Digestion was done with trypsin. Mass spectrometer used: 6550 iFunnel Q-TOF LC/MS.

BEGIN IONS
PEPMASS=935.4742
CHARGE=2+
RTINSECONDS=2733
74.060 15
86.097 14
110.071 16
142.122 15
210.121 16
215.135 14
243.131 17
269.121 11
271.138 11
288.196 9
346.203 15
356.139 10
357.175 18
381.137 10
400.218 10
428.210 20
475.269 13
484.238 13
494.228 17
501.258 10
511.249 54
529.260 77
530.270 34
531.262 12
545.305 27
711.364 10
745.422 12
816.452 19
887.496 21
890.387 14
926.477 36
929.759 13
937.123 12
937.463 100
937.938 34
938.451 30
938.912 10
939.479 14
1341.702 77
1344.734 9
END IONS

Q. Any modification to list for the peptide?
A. None to report.

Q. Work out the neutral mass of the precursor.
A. The calculation (m/z − 1.00728) × 2 returns 1868.934 Da.

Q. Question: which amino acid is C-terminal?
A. Residue: lysine (K).

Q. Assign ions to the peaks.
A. 346.20 is y(3) +AQK | 545.31 is y(6) +AGA | 745.42 is y(8) +SI | 816.45 is y(9) +A | 887.50 is y(10) +A | 1341.70 is y(14) | 243.13 is b(2) +IE | 357.18 is b(3) +N | 428.21 is b(4) +A | 529.26 is b(5) +T | 400.22 is y(4)-NH3 | 511.25 is b(5)-H2O | 215.14 is a(2) | 926.48 is precursor-H2O^2+ | 271.14 is int(AAQ) | 74.06 is immonium T | 86.10 is immonium L/I

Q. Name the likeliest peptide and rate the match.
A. IENATPEEVAASIAGAAQK
Confidence: 99%
Not ruled out: none close

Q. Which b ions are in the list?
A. b2, b3, b4 and b5.

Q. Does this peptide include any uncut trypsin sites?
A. Zero.

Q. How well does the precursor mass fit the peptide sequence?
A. Theoretical m/z = 935.4813, thus error = -7.5 ppm.

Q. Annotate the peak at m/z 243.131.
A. You are looking at b(2) at m/z 243.131, which corresponds to the first 2 residues (IE), charge 1+.